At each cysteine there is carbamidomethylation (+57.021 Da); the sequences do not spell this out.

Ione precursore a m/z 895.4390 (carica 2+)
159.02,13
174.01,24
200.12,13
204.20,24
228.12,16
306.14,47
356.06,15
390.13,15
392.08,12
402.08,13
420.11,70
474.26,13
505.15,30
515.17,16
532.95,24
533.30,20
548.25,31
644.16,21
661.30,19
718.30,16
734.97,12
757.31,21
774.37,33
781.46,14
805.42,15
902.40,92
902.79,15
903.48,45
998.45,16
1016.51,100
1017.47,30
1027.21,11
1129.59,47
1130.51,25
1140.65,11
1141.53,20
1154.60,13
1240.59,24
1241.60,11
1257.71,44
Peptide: SW[+31.9898]NIQINPSGLGTGEGK - 90%
Molecular formula: C76H120N22O28 | Calculated mass: 1788.8642 Da | Error: -0.4 ppm | Share of listed intensity explained: 77% | Cleavages seen: 11 of 16 | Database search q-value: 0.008 | Organism: Arabidopsis thaliana | Precursor neutral mass: 1788.863 Da
Peaks accounted for:
y11 1016.51
y10 902.40
b3 420.11
y12 1129.59
b2 306.14
y13 1257.71
b6 774.37
y6 548.25
y11 iso1 1017.47
a4 505.15
y12 iso1 1130.51
y2 204.20
y13-NH3 1240.59
b6-NH3 757.31
b5-NH3 644.16
b4 533.30
b5 or y7 661.30
y8 718.30
y11-H2O 998.45
b4-H2O 515.17
y9 805.42
y4 390.13
y5-NH3 474.26
b3-H2O 402.08
a3 392.08
y13-NH3 iso1 1241.60

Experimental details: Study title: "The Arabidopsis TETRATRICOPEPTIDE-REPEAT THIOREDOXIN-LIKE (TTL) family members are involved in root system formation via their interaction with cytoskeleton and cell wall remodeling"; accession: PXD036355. organism=Arabidopsis thaliana. Recorded for this sample: material: seedlings (2-week-old); extract: anti-GFP immunoprecipitate. The proteins underwent trypsin digestion. MS instrument: Orbitrap Fusion. Fragment m/z values are accurate only to about 0.5.